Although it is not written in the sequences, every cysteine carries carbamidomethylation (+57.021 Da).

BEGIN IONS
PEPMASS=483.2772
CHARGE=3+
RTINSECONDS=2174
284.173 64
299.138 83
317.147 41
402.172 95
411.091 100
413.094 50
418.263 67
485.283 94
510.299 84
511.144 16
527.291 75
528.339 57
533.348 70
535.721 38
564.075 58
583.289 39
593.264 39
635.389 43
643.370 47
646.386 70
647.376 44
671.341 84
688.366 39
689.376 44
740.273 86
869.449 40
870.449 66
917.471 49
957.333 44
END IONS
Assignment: LKGSTAMLDITLGK (highly likely, 90%)
Chemical formula: C63H114N16O20S
Precursor mass error: -1.3 ppm
Matched intensity: 18%
Species: Caulobacter vibrioides
Observed mass: 1446.810 Da
Stretches of unproven order: L1-M7, T11-K14
Peak labels:
418.263,y(4)
646.386,y(6)
671.341,b(7)-H2O
689.376,b(7)
917.471,b(9)

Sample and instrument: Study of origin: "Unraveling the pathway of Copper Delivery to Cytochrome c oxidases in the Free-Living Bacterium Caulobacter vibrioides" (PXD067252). This sample is of Caulobacter vibrioides NA1000 origin. Sample conditions: strain: NA1000; material: whole cells. Cleavage enzyme: trypsin. Measurements were performed with timsTOF Pro as the instrument.